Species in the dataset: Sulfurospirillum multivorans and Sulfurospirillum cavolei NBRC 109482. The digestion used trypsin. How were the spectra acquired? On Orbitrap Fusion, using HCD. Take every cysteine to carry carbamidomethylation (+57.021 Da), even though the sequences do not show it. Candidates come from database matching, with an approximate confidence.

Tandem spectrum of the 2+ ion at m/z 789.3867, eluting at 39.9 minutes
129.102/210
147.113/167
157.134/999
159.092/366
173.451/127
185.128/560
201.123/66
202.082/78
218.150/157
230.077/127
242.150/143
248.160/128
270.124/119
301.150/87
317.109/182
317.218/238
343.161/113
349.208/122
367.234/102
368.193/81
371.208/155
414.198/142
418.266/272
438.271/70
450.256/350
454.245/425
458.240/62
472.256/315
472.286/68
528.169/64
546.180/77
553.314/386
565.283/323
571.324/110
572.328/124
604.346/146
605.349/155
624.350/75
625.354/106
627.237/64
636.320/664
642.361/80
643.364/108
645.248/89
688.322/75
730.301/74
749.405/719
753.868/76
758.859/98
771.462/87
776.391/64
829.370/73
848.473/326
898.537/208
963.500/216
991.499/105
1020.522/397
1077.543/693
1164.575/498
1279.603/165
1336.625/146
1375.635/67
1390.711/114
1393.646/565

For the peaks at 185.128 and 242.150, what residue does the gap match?
The two peaks differ by 57.022; this matches glycine (G), residue mass 57.021.

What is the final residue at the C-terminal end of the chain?
Residue: lysine (K).

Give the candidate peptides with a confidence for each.
- ALGGDSGGDVLADTTTK (almost certain, 99%)

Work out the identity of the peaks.
y1-H2O = 129.102 | y1 = 147.113 | a2 = 157.134 | b2 = 185.128 | internal-SGG = 202.082 | internal-GGD = 230.077 | b3 = 242.150 | y2 = 248.160 | internal-GGDS = 317.109 | internal-LGGD = 343.161 | y3 = 349.208 | b5 = 414.198 | y4 = 450.256 | y5 = 565.283 | y6 = 636.320 | y15-H2O 2+ = 688.322 | b9 = 730.301 | y7 = 749.405 | y16 2+ = 753.868 | b10 = 829.370 | y8 = 848.473 | y9 = 963.500 | y10 = 1020.522 | y11 = 1077.543 | y12 = 1164.575 | y13 = 1279.603 | y14 = 1336.625 | y15-H2O = 1375.635 | y15 = 1393.646